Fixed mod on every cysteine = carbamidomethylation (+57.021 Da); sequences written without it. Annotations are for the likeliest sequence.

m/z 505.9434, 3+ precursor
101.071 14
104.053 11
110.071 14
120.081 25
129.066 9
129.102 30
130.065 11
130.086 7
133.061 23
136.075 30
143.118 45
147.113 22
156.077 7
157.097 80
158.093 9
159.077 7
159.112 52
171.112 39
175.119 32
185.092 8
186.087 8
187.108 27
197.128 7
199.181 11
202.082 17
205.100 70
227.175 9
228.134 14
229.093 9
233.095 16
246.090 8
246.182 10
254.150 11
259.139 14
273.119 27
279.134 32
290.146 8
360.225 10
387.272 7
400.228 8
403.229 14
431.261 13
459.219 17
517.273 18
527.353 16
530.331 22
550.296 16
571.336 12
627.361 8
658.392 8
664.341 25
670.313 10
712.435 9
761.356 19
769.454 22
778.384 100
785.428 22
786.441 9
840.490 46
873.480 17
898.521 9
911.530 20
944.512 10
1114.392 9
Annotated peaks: y1 +K (147.113); y2 +V (246.182); y3 +N (360.225); y4 +A (431.261); y5 +V (530.331); y6 +Q (658.392); y8 +GA (786.441); y9 +S (873.480); y10 +A (944.512); b2 +SV (187.108); b5 +SNA (459.219); y1-H2O (129.102); y1-NH3 (130.086); a2 (159.112); imm. Q (101.071)
Proposed peptides:
1. SVSNAIASGAQVANVK (secure, 99%)
Elemental formula: C63H110N20O23; Monoisotopic mass: 1514.8053 Da; Precursor mass error: +2.0 ppm; Intensity explained: 21%; Backbone bonds with an ion: 11 of 15

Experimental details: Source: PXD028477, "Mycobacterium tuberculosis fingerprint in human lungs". Species listed for the study: Homo sapiens and Mycobacterium tuberculosis H37Rv. Sample details: material: exhaled breath condensate; extract: total protein, trypsin digest. For digestion, trypsin was used. MS/MS acquired on Q Exactive HF-X.